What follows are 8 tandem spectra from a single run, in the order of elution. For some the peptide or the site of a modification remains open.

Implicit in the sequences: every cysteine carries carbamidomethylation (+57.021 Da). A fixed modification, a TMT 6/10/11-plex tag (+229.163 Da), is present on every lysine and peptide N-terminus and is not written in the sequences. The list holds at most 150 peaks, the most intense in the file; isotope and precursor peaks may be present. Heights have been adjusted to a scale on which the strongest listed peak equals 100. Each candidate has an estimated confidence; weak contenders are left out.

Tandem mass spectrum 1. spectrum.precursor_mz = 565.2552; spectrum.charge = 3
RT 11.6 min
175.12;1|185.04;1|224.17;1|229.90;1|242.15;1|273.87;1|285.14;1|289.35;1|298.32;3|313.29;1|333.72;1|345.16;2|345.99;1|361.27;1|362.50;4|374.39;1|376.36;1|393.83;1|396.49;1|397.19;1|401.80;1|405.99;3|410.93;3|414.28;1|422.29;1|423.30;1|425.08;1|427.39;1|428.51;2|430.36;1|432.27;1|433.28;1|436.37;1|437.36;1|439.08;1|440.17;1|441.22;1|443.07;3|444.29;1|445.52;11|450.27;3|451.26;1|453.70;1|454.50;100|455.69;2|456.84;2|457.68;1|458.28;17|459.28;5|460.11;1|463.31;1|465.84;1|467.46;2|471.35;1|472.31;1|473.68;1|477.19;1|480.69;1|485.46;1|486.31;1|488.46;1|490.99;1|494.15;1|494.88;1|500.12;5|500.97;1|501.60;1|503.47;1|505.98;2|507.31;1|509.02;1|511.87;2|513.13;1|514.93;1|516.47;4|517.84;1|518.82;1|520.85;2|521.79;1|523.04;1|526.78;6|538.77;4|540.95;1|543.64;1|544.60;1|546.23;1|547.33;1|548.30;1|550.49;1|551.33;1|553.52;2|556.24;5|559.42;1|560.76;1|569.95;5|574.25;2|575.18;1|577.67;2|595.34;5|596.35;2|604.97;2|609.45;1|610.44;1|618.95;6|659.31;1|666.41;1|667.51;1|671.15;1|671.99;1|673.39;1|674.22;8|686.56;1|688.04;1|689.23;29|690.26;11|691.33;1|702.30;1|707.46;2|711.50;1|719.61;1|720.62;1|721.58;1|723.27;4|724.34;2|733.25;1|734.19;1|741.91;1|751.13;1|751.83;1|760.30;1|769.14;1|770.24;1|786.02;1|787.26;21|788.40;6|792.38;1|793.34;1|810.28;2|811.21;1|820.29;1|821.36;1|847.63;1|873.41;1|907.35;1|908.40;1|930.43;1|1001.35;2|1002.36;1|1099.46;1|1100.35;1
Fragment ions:
298.32: y5^2
362.50: y7^2
405.99: y8^2
454.50: y9^2
458.28: y4
459.28: y4 M+1
511.87: y10^2
569.95: b10-H3PO4^2
595.34: y5
596.35: y5 M+1
689.23: y13^2 or b5-H3PO4
723.27: y7
724.34: y7 M+1
787.26: b5
788.40: b5 M+1
Peptide call: SGS(+79.97)MDPSGAHPSVR
P(correct): 75%
Could also be: S(+79.97)GSMDPSGAHPSVR (prob. 20%)
Localization is not certain.
Protein match: KH domain-containing, RNA-binding, signal transduction-associated protein 1 (KHDRBS1, Q07666); Neutral mass: 1692.744 Da

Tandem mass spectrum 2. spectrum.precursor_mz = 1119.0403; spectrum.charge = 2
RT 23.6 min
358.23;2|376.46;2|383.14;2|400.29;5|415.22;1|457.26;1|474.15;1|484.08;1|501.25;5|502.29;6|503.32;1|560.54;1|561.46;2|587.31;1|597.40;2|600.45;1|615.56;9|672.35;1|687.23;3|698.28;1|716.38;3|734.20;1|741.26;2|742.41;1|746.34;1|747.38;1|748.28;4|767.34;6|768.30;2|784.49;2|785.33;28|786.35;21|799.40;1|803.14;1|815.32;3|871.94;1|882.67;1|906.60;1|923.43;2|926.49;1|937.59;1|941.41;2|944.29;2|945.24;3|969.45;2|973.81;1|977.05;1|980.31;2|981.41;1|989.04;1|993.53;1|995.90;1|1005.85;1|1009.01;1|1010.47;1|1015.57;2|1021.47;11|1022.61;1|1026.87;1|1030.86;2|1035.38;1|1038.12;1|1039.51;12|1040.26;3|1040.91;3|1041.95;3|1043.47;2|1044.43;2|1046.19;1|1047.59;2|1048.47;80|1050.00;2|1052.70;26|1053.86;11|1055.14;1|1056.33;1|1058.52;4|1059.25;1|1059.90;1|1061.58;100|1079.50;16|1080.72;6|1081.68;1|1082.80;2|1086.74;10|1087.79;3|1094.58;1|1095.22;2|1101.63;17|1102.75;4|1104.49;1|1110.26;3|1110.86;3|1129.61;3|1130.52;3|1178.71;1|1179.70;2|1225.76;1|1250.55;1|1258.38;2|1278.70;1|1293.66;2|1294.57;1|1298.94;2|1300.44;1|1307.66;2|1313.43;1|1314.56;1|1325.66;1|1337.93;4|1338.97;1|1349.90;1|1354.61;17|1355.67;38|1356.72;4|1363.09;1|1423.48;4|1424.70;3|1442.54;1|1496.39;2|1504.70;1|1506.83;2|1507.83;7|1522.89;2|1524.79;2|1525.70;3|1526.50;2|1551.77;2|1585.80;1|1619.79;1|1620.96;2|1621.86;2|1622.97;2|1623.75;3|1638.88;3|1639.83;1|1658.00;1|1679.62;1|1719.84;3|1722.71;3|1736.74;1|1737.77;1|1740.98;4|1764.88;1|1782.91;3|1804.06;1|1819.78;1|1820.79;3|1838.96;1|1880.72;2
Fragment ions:
400.29: y3
501.25: y4
502.29: b3
503.32: b3 M+1
615.56: b4
687.23: y6
716.38: b5
785.33: b6-H3PO4
815.32: y7
1058.52: y9
1110.26: parent-H2O^2
1129.61: y10
1293.66: b10
1294.57: b10 M+1
1354.61: y12
1638.88: b14-H3PO4
1639.83: b14-H3PO4 M+1
1719.84: b14-NH3
1820.79: b15-NH3
Peptide call: QGSITS(+79.97)PQANEQSVTPQR
P(correct): 98%
Could also be: n/a
Theoretical neutral mass: 2236.0688 Da; Mass error: -1.2 ppm; Backbone bonds with an ion: 11 of 17; Protein match: Serine/arginine repetitive matrix protein 2 (SRRM2, Q9UQ35); Neutral mass: 2236.066 Da

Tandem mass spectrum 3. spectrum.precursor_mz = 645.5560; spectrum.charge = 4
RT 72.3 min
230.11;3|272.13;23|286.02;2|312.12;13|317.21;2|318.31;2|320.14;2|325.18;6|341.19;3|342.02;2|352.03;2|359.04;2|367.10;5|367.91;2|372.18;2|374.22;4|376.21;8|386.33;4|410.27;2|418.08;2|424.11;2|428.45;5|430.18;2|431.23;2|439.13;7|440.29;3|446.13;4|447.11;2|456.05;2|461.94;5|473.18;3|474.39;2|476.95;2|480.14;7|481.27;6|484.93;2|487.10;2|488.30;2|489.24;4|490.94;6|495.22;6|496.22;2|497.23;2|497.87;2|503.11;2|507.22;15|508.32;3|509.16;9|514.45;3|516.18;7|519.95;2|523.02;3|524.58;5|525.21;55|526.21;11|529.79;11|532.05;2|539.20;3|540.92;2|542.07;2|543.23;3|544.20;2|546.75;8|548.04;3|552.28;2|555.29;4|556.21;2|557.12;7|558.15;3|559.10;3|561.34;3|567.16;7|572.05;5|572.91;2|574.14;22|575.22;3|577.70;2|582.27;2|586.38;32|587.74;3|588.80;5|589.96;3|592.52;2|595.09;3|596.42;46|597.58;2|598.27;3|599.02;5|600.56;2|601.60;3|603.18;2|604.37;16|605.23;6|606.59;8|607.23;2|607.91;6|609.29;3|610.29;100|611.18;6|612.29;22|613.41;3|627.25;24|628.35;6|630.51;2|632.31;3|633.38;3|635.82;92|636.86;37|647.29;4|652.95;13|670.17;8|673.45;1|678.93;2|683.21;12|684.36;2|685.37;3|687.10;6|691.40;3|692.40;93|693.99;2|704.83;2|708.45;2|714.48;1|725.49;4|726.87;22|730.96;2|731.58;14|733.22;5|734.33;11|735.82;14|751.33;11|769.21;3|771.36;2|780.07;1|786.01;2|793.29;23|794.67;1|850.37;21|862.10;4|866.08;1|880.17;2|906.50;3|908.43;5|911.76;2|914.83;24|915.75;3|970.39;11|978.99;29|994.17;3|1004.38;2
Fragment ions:
272.13: y2
312.12: y5^2
341.19: y3-H3PO4
376.21: y6^2
386.33: b1
439.13: y3
509.16: y4-NH3
525.21: y5-H3PO4
529.79: b7^2
586.38: b8^2
635.82: b9^2
692.40: b10^2
726.87: b11-H2O^2
734.33: y6-NH3
735.82: b11^2
751.33: y6
793.29: b12^2
850.37: b13^2
914.83: b14^2
978.99: b15^2 or b16-H3PO4^2
Peptide call: RPPS(+79.97)PDVIVLSDNEQPSS(+79.97)PR
P(correct): 90%
Could also be: RPPS(+79.97)PDVIVLSDNEQPS(+79.97)SPR (prob. 5%)
Localization is not certain.
Theoretical neutral mass: 2578.2033 Da; Mass error: -3.2 ppm; Backbone bonds with an ion: 12 of 19; Protein match: Transcriptional repressor p66-alpha (GATAD2A, Q86YP4); Neutral mass: 2578.195 Da

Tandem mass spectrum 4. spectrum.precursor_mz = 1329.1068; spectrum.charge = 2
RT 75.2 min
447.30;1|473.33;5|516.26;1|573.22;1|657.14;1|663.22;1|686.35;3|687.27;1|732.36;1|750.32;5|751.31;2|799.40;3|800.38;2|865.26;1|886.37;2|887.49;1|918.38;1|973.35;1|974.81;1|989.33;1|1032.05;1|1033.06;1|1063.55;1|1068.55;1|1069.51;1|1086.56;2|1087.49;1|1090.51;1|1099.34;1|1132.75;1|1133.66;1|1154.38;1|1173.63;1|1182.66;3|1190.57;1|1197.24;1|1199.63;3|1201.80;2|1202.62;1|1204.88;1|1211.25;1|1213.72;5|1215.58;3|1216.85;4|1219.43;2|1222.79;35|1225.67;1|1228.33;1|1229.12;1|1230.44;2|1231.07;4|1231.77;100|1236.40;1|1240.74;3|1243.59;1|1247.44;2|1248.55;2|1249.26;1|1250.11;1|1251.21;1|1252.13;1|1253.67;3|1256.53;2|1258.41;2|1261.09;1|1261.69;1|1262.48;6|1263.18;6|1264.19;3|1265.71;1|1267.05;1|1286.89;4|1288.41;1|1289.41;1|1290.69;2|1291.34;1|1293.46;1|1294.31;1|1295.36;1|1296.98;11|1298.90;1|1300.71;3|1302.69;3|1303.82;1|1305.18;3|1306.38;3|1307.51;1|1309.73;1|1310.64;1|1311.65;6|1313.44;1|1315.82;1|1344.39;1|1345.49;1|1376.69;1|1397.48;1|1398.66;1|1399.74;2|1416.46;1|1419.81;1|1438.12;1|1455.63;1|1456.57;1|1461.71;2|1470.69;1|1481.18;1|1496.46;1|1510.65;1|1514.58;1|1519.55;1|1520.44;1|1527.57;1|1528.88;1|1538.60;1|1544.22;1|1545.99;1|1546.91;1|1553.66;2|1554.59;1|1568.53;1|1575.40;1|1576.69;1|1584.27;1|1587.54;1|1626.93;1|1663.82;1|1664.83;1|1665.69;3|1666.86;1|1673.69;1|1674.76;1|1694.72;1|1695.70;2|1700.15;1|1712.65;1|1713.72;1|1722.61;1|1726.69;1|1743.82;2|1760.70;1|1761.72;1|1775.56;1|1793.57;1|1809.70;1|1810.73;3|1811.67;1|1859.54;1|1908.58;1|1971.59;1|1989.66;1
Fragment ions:
686.35: b5
687.27: b5 M+1
750.32: y5
751.31: y5 M+1
799.40: b6
800.38: b6 M+1
1215.58: b10
1311.65: b11-H2O
Peptide call: ASQGLLSSIENS(+79.97)ES(+79.97)DSSEAK
P(correct): 65%
Could also be: ASQGLLSSIENSES(+79.97)DS(+79.97)SEAK (prob. 10%); ASQGLLSSIENSES(+79.97)DSS(+79.97)EAK (prob. 5%); something else (prob. 20%)
Localization is not certain.
Neutral mass: 2656.199 Da

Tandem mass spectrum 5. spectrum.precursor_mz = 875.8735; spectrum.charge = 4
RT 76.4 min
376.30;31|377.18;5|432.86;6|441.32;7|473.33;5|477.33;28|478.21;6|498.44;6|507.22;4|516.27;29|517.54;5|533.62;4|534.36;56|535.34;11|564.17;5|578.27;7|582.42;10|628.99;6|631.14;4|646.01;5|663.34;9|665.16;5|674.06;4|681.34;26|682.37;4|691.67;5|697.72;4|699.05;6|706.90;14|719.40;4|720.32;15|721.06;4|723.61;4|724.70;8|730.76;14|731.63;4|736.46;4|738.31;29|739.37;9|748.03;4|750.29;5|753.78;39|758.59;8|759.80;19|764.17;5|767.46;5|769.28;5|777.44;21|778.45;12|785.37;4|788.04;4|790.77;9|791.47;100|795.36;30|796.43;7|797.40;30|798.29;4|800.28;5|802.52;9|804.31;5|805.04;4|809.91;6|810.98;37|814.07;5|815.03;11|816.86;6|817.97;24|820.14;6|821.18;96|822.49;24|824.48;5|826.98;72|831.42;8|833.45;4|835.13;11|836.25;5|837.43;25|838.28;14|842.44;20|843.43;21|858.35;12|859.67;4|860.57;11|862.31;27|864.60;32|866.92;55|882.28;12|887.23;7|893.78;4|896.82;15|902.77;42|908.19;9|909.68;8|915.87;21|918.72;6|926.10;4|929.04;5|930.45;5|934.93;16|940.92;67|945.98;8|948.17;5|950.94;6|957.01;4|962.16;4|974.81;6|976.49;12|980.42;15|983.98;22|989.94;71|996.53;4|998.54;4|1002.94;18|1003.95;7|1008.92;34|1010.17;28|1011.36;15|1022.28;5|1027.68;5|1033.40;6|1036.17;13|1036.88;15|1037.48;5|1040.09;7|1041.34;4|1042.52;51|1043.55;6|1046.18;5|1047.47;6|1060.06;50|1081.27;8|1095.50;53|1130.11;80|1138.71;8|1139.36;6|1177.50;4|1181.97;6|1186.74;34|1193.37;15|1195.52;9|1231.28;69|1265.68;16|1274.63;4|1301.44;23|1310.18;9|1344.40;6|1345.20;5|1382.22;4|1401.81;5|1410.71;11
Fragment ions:
376.30: y1
377.18: y1 M+1
477.33: y2
478.21: y2 M+1
534.36: y3
535.34: y3 M+1
681.34: y4
682.37: y4 M+1
738.31: y5 or b4-NH3
777.44: y6-H2O
795.36: y6
796.43: y6 M+1
896.82: b14-H3PO4^2
945.98: b14^2
989.94: y18^2
1060.06: b16^2
1095.50: b17^2
1130.11: b18-H2O^2
1181.97: b20-H3PO4^2
1193.37: b8
1195.52: b19^2
1231.28: b20^2
1265.68: b21-H2O^2
1310.18: b22^2
1410.71: b25^2
Peptide call: DS(+79.97)QDAS(+79.97)AEQSDHDDEVASLASASGGFGTK
P(correct): 65%
Could also be: DS(+79.97)QDASAEQS(+79.97)DHDDEVASLASASGGFGTK (prob. 15%); DSQDAS(+79.97)AEQS(+79.97)DHDDEVASLASASGGFGTK (prob. 15%)
Localization is not certain.
Protein match: Enhancer of mRNA-decapping protein 4 (EDC4, Q6P2E9); Neutral mass: 3499.465 Da

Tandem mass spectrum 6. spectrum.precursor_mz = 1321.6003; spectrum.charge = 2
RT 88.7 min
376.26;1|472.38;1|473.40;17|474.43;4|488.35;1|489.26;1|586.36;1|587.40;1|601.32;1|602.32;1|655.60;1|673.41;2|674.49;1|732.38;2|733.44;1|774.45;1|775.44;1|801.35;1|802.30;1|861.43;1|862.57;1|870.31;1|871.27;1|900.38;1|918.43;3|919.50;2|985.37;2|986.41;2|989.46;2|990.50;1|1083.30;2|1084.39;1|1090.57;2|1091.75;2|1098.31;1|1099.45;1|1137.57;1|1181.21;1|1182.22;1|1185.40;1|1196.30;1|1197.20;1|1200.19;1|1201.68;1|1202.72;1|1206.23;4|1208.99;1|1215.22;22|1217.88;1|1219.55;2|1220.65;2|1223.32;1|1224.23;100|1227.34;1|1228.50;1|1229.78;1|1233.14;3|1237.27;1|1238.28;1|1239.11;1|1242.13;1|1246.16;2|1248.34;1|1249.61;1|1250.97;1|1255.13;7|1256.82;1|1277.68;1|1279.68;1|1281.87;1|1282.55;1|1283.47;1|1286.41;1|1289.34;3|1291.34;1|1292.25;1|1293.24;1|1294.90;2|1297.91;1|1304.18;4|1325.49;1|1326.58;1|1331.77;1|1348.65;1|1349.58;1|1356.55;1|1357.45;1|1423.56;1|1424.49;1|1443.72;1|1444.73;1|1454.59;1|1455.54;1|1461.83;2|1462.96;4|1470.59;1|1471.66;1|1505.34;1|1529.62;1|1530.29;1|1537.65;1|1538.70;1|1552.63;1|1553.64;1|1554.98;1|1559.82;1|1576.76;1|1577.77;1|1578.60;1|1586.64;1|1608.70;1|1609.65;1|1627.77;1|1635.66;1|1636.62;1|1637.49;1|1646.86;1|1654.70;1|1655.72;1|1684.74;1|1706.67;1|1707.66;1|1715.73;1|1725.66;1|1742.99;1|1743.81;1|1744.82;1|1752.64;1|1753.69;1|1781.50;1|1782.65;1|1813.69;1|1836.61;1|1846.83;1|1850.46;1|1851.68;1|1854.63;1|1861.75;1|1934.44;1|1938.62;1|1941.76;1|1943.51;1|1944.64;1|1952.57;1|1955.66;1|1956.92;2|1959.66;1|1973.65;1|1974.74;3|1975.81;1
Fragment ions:
473.40: y2
474.43: y2 M+1
918.43: y7
919.50: y7 M+1
1090.57: y9
1219.55: y10
Peptide call: EELMS(+79.97)S(+79.97)DLEETAGSTSIPK
P(correct): 90%
Could also be: n/a
Theoretical neutral mass: 2641.1889 Da; Mass error: -1.1 ppm; Backbone bonds with an ion: 4 of 18; Protein match: Nucleolar protein 56 (NOP56, O00567); Neutral mass: 2641.186 Da

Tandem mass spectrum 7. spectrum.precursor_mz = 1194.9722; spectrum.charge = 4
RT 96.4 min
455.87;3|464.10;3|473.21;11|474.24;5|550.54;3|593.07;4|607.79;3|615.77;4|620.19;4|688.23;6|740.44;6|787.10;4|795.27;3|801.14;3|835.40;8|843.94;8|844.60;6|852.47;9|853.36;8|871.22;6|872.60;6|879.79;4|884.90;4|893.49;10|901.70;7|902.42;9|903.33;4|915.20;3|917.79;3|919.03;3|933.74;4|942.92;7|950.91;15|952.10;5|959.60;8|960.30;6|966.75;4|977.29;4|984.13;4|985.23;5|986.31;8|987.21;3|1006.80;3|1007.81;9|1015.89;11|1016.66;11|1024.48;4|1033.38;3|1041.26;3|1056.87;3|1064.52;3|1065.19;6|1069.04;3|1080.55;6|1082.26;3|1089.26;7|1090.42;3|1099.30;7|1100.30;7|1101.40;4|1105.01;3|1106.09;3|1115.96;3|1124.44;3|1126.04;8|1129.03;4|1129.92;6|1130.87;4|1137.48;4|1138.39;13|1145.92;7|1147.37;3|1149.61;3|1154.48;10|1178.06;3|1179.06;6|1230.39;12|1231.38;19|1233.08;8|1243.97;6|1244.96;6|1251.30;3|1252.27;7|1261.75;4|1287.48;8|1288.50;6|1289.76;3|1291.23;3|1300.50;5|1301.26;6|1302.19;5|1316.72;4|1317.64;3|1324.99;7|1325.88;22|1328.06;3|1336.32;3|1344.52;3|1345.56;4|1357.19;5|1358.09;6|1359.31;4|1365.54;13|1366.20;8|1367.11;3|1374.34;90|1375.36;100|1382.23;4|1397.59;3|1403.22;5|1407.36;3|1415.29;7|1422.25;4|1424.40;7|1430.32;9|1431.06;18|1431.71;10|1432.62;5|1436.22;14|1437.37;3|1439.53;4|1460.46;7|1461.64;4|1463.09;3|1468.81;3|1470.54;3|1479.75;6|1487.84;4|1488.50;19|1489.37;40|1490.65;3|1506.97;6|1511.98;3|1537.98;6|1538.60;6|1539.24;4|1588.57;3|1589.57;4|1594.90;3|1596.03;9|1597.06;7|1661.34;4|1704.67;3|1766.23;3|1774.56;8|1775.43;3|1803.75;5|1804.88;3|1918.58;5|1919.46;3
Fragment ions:
473.21: y4
620.19: y5
740.44: b4
852.47: b13^2
1015.89: b16^2
1230.39: b8
1287.48: b9
1288.50: b9 M+1
1325.88: y21^2
1344.52: b10
1374.34: y22^2
1431.06: y23^2
1431.71: a11
1488.50: y24^2 or y25-H3PO4^2
1538.60: y11
1588.57: b12
1589.57: b12 M+1
Peptide call: FSEM(+15.99)MNNMGGDEDVDLPEVDGADDDS(+79.97)QDSDDEKM(+15.99)PDLE
P(correct): 60%
Could also be: FSEM(+15.99)MNNMGGDEDVDLPEVDGADDDSQDS(+79.97)DDEKM(+15.99)PDLE (prob. 15%); FSEMM(+15.99)NNMGGDEDVDLPEVDGADDDS(+79.97)QDSDDEKM(+15.99)PDLE (prob. 10%)
Localization is not certain.
Protein match: Prostaglandin E synthase 3 (PTGES3, Q15185); Neutral mass: 4775.860 Da

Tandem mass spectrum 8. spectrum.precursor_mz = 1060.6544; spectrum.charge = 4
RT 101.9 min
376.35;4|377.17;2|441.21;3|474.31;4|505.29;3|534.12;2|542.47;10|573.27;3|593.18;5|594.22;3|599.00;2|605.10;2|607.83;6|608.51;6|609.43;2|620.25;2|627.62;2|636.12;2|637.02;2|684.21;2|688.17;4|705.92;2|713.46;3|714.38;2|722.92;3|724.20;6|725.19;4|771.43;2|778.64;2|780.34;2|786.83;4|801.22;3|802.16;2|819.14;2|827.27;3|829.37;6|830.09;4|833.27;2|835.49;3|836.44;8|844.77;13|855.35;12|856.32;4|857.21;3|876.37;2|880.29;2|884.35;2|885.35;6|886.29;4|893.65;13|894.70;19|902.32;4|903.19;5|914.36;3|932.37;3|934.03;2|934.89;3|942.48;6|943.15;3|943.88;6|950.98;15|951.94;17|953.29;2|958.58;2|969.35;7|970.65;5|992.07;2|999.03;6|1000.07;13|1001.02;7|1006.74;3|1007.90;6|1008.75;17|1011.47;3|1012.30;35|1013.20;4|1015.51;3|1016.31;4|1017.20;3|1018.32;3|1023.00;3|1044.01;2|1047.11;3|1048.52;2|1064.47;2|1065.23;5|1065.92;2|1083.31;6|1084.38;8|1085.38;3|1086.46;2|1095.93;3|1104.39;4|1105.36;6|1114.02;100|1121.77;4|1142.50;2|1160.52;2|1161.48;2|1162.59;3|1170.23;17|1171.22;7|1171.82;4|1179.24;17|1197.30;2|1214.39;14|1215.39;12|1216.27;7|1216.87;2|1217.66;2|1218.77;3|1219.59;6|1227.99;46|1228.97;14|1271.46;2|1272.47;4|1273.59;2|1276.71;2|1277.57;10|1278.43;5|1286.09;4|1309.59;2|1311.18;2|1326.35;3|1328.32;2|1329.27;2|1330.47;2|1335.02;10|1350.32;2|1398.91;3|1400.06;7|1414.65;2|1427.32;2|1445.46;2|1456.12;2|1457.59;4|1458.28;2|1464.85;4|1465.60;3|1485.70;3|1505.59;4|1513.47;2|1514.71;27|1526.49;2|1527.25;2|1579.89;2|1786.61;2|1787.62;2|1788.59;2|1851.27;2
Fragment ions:
376.35: y1
505.29: y2
542.47: b7^2
593.18: b3
620.25: y3
844.77: y13-H3PO4^2 or b13^2
855.35: b5
856.32: b5 M+1
893.65: y13^2
902.32: y5
950.98: y14^2
969.35: b6
1170.23: y18^2
1214.39: b8 or y8-H3PO4
1271.46: b9
Peptide call: FSEMMNNMGGDEDVDLPEVDGADDDS(+79.97)QDS(+79.97)DDEK
P(correct): 99%
Could also be: n/a
Theoretical neutral mass: 4238.6094 Da; Mass error: -4.9 ppm; Backbone bonds with an ion: 12 of 32; Protein match: Prostaglandin E synthase 3 (PTGES3, Q15185); Neutral mass: 4238.588 Da

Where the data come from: The sample was prepared from Homo sapiens. Nuclear/cytosolic fractionation; LysC/trypsin digestion, TMT labelling and pooling, Fe-NTA phosphopeptide enrichment, high-pH reversed-phase fractionation (6 fractions); nanoLC on Accucore150 C18, Orbitrap Fusion Lumos, SPS-MS3 TMT. Sample details: strain: HEK293T; material: cells; extract: phosphopeptide enrichment (Fe-NTA); fraction: 3. Proteins were proteolysed with trypsin. For these measurements the instrument was Orbitrap Fusion Lumos and fragmentation was done by CID. Expect fragment mass errors of up to 0.5 m/z.